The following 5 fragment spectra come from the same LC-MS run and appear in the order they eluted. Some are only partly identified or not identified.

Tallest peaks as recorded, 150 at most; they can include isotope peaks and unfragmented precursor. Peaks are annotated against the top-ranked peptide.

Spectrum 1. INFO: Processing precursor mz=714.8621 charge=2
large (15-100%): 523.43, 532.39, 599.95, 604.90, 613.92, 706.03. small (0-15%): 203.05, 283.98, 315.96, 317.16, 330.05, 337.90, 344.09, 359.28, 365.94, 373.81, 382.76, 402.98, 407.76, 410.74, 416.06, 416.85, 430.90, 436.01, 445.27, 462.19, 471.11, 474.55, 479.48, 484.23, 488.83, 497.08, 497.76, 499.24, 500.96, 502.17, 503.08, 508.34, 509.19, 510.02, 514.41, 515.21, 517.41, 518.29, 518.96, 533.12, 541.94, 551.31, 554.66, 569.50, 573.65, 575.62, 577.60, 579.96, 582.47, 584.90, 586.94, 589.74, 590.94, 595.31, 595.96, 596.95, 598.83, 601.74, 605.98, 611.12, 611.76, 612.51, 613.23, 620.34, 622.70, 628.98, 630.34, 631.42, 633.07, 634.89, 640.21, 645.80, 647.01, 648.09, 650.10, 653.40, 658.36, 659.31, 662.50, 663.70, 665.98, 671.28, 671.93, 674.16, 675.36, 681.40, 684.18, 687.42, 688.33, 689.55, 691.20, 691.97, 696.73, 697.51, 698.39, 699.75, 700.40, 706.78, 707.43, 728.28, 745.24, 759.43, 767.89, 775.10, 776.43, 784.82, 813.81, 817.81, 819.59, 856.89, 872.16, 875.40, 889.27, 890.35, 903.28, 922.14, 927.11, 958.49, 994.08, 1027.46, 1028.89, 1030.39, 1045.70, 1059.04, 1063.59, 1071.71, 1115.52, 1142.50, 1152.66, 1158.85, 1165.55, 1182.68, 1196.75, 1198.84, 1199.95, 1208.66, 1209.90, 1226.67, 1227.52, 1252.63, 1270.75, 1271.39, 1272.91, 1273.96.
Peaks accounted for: none
ID: unknown

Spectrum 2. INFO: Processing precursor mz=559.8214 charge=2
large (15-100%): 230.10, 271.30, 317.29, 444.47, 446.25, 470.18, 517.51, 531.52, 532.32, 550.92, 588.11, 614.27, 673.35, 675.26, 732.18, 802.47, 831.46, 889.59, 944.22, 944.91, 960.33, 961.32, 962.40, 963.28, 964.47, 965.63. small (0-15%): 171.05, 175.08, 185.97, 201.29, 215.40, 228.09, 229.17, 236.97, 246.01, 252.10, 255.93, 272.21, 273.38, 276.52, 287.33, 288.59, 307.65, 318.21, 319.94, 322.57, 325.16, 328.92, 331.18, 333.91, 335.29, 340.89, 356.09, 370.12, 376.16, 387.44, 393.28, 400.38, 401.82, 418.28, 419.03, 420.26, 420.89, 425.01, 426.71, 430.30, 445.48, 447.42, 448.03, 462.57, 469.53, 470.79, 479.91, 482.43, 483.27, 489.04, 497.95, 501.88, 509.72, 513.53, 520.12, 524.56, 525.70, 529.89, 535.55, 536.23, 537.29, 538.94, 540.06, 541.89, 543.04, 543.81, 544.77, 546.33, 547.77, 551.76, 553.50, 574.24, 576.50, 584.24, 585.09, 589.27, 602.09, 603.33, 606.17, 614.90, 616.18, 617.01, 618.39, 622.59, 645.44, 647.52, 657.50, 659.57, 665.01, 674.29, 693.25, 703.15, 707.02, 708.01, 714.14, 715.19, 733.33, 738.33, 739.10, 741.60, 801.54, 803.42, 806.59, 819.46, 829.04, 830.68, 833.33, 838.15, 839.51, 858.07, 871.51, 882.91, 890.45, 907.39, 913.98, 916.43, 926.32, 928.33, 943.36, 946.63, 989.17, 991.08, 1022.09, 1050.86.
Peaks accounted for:
175.08,y1 +R
444.47,y4 +GVL
531.52,y5 +S
673.35,y7 +AA
802.47,y8 +E
317.29,b1 +(+229.16)-S
446.25,b2 +E
517.51,b3 +A
675.26,b5 +AS
732.18,b6 +G
831.46,b7 +V
418.28,a2
550.92,precursor-H2O(2+)
445.48,y4 isotope
447.42,b2 isotope
674.29,y7 isotope
733.33,b6 isotope
803.42,y8 isotope
ID: (+229.16)-SEAASGVLR [0.99]

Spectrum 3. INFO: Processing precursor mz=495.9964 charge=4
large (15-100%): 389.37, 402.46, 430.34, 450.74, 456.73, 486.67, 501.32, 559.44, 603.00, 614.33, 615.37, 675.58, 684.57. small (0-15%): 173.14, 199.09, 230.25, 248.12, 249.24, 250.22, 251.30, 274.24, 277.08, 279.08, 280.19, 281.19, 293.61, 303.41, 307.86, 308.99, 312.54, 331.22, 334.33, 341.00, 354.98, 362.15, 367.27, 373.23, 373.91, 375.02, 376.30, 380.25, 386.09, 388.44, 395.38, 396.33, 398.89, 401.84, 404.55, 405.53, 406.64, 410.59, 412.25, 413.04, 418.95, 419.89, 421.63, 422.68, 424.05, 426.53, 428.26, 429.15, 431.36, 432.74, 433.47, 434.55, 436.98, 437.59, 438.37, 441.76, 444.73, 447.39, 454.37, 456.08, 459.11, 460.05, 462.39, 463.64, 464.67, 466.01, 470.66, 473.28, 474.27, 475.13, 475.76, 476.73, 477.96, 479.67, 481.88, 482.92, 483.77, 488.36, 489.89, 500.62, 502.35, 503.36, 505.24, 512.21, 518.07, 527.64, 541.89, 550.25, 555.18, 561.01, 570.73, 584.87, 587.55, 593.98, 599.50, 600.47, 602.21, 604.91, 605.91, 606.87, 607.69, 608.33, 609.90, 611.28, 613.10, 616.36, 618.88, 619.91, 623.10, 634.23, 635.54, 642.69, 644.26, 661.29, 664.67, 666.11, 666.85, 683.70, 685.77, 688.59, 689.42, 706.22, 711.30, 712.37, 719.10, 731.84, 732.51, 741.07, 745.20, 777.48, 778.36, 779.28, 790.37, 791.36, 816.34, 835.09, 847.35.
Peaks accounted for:
559.44,y9(2+)
603.00,y10(2+) +S
684.57,y11(2+) +Y
456.73,y11(3+)
741.07,y12(2+) +I
430.34,b2 +(+229.16)-TV
501.32,b3 +A
614.33,b4 +I
777.48,b5 +Y
389.37,b5(2+)
450.74,y11-H2O(3+)
473.28,a3
373.23,y6(2+) or y9(3+)
402.46,y10(3+) or a2
488.36,b7-H2O(2+) or y12-H2O(3+)
431.36,b2 isotope
502.35,b3 isotope
615.37,b4 isotope
778.36,b5 isotope
ID: (+229.16)-TVAIYSEQDTGQM(+15.99)HR [0.90]

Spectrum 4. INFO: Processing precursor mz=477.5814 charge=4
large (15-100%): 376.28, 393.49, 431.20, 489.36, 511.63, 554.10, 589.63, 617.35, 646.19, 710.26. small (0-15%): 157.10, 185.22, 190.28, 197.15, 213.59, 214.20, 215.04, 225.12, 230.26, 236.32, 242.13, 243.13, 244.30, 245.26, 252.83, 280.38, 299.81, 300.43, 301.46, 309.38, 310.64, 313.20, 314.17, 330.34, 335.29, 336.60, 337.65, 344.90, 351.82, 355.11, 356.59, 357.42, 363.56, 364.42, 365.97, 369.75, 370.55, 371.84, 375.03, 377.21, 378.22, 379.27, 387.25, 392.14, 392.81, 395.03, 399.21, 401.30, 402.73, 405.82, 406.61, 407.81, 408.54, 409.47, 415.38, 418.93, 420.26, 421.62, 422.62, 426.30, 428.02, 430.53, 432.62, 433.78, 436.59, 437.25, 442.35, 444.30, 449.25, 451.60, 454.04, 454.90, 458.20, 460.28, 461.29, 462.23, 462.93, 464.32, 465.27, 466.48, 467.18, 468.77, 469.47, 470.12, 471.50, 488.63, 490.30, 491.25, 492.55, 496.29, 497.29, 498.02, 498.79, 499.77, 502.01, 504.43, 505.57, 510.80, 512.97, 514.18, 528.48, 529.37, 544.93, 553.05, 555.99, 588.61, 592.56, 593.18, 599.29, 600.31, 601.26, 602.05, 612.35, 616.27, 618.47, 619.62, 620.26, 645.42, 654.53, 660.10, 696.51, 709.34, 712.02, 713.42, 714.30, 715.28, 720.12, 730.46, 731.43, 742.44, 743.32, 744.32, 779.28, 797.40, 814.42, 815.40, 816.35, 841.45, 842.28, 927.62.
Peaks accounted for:
376.28,y1 +K(+229.16)
489.36,y2 +L
245.26,y2(2+)
617.35,y3 +Q
309.38,y3(2+)
365.97,y4(2+) +I
497.29,b5(2+)
554.10,b6(2+) +L
589.63,b7(2+) +A
646.19,b8(2+) +I
710.26,b9(2+) +Q
600.31,y3-NH3
377.21,y1 isotope
490.30,y2 isotope
601.26,y3-NH3 isotope
618.47,y3 isotope
ID: (+229.16)-K(+229.16)LPPVLAIQLK(+229.16) [0.99]

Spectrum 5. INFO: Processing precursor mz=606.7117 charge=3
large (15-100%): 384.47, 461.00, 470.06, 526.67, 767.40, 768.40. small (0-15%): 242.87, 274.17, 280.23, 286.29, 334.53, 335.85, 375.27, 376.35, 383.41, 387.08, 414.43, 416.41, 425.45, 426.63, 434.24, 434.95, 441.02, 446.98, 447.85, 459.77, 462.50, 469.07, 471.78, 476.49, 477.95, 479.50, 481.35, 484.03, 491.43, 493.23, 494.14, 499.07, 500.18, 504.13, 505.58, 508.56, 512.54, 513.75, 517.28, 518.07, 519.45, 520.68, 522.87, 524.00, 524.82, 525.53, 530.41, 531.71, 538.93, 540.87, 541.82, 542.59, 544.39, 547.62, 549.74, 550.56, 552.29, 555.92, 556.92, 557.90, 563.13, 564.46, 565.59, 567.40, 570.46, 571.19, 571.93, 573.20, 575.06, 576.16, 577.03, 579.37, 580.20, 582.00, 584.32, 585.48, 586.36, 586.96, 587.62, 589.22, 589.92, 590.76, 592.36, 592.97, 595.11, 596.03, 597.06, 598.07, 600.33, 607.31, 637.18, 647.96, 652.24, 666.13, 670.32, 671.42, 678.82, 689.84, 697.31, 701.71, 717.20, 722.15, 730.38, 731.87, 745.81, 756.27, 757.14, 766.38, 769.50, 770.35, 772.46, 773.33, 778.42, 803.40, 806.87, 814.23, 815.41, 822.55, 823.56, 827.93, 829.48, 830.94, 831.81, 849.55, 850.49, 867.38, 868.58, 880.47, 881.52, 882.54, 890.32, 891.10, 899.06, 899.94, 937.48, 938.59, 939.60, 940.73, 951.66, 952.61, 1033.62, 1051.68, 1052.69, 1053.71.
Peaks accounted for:
670.32,y5
767.40,y6 +P
384.47,y6(2+)
880.47,y7 +L
441.02,y7(2+)
1052.69,y9 +TA
570.46,b3 +(+229.16)-INL
766.38,b5 +PV
938.59,b7 +TA
470.06,b7(2+)
1051.68,b8 +L
575.06,b9(2+) +P
425.45,b6-H2O(2+)
461.00,b7-H2O(2+)
526.67,y9(2+) or b8(2+)
768.40,y6 isotope
939.60,b7 isotope
1053.71,y9 isotope
ID: (+229.16)-INLPVTALPPLWVR [0.90]

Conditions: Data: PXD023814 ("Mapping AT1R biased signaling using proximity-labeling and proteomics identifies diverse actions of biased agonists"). Taxon: Homo sapiens. The study maps proteins near the angiotensin II type 1 receptor (AT1R) after stimulation with six ligands of different bias (full agonist, partial agonist, G protein-biased and beta-arrestin-biased agonists) at 90 s, 10 min and 60 min, using APEX peroxidase proximity labeling in receptor-overexpressing cells. Biotinylated proteins were enriched and quantified by multiplexed TMT proteomics, with four independent experiments per time point. Sample details: material: cells (streptavidin-enriched proximity-labeled proteins); genotype: doxycycline-inducible AT1R-APEX overexpression; extract: biotin-streptavidin enrichment; method: TMT multiplexed labeling, Orbitrap. The proteins underwent trypsin digestion. Fragmentation used: CID. Fragments were measured at unit resolution, so match them within 0.5 m/z.